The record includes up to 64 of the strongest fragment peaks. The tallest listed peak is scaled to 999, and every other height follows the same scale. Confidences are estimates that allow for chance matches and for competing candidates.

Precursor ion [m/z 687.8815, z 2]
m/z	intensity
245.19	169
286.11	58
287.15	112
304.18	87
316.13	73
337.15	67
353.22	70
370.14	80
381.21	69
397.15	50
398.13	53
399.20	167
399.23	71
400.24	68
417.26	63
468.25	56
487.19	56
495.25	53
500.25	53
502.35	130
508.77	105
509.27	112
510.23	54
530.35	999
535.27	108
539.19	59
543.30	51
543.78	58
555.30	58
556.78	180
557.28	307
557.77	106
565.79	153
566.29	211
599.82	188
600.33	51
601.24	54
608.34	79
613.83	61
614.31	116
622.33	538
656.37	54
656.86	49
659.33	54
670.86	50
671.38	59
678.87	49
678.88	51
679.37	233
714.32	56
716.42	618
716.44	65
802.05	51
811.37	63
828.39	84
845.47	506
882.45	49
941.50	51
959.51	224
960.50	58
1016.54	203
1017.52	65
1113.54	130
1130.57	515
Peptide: FRLLWENGNLL
Probability correct: 99%
Mods: none | Molecular formula: C65H99N17O16 | Precursor error: +2.1 ppm | Intensity explained: 74% | Protein's organism: Mus musculus
Matched peaks:
245.19	169	y2
286.11	58	unassigned
287.15	112	b2-NH3
304.18	87	b2
316.13	73	WE internal
337.15	67	unassigned
353.22	70	unassigned
370.14	80	unassigned
381.21	69	unassigned
397.15	50	unassigned
398.13	53	unassigned
399.20	167	NGNL internal
399.23	71	y4-NH3
400.24	68	b3-NH3
417.26	63	b3
468.25	56	unassigned
487.19	56	WENG internal
495.25	53	unassigned
500.25	53	b8-NH3^2+
502.35	130	a4
508.77	105	b8^2+
509.27	112	b8^2+ M+1
510.23	54	unassigned
530.35	999	b4
535.27	108	unassigned
539.19	59	unassigned
543.30	51	unassigned
543.78	58	unassigned
555.30	58	unassigned
556.78	180	b9-H2O^2+
557.28	307	b9-NH3^2+
557.77	106	unassigned
565.79	153	b9^2+
566.29	211	b9^2+ M+1
599.82	188	unassigned
600.33	51	unassigned
601.24	54	unassigned
608.34	79	unassigned
613.83	61	unassigned
614.31	116	unassigned
622.33	538	b10^2+
656.37	54	unassigned
656.86	49	unassigned
659.33	54	y6
670.86	50	unassigned
671.38	59	unassigned
678.87	49	precursor-H2O^2+
678.88	51	unassigned
679.37	233	precursor-NH3^2+
714.32	56	unassigned
716.42	618	b5
716.44	65	unassigned
802.05	51	unassigned
811.37	63	unassigned
828.39	84	y7-NH3
845.47	506	b6
882.45	49	unassigned
941.50	51	b7-H2O
959.51	224	b7
960.50	58	unassigned
1016.54	203	b8
1017.52	65	unassigned
1113.54	130	b9-NH3
1130.57	515	b9

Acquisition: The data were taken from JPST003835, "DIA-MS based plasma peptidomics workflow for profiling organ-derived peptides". Sampled organism(s): Mus musculus. Enzyme field: none; sample not digested. Tandem mass spectra were obtained on timsTOF HT.